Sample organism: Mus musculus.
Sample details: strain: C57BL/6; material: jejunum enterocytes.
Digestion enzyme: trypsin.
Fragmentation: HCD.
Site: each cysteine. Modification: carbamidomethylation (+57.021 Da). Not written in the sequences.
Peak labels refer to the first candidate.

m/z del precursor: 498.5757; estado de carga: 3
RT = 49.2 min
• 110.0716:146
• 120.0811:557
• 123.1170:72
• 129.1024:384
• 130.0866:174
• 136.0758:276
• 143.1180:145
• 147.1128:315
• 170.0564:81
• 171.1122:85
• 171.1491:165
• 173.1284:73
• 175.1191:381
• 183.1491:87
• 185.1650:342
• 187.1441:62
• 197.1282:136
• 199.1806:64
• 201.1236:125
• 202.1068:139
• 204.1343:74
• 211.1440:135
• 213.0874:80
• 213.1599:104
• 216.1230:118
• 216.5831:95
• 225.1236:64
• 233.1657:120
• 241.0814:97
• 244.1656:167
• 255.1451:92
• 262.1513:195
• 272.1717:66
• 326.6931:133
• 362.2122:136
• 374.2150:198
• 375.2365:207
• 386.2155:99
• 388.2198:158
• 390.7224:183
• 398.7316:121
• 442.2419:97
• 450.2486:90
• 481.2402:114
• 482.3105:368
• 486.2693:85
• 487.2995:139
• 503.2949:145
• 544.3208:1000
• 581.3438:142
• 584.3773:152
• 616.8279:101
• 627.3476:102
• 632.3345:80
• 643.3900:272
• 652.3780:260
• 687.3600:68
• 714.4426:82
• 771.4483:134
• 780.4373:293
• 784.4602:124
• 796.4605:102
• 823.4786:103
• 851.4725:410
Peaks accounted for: 175.12 -> y1 | 136.08 -> Imm-Y | 375.24 -> y3 | 262.15 -> y2 | 503.29 -> y4 | 211.14 -> b2 | 183.15 -> a2 | 486.27 -> y4-NH3 | 632.33 -> y5
Assignment: LPYTEEEEQLSR
Est. probability: 90%
Modified residues: none | Chemical formula: C64H100N16O25 | Calculated mass: 1492.7046 Da | Error: +0.5 ppm | Share of listed intensity explained: 15% | Bonds covered: 6 of 11 | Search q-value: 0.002 | Protein: Pyrethroid hydrolase Ces2e (Ces2e, Q8BK48) | Residues: 474-485 | Species: Mus musculus | Precursor neutral mass: 1492.705 Da | Order not shown by the fragments: L1-P2, Y3-E7